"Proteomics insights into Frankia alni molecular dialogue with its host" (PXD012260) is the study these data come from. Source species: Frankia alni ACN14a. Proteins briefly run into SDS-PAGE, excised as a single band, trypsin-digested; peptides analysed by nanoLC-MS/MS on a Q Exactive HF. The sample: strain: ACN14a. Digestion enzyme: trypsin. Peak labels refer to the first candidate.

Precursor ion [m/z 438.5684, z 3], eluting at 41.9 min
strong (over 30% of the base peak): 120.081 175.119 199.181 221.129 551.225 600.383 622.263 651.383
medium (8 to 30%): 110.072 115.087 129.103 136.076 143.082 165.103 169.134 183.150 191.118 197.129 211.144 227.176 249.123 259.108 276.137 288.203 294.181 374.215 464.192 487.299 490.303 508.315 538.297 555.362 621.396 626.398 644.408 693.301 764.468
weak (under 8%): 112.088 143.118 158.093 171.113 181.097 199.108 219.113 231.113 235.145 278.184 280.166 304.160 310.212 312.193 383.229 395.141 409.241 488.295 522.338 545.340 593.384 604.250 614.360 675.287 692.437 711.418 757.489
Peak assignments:
y1 +R	175.119
y2 +E	304.160
y3 +C(cam)	464.192
y4 +S	551.225
y5 +A	622.263
y6 +A	693.301
b2 +VP	197.129
b3 +L	310.212
b5 +PT	508.315
b6 +L	621.396
b7 +A	692.437
y1-17	158.093
y5-18	604.250
y6-18	675.287
b5-18	490.303
a2	169.134
int LPT-18	294.181
int LPT	312.193
int PTLA	383.229
R-17 immonium	112.088
Suggested sequence: VPLPTLAASC(cam)ER
ID confidence: 99%
Runners-up: nothing close
Formula: C56H96N16O18S; Explained intensity: 31%; Cleavages seen: 9 of 11; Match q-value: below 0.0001; From protein: Carnitine O-acetyltransferase (FRAAL1805, Q0RPS4); Species: Frankia alni; Measured neutral mass: 1312.683 Da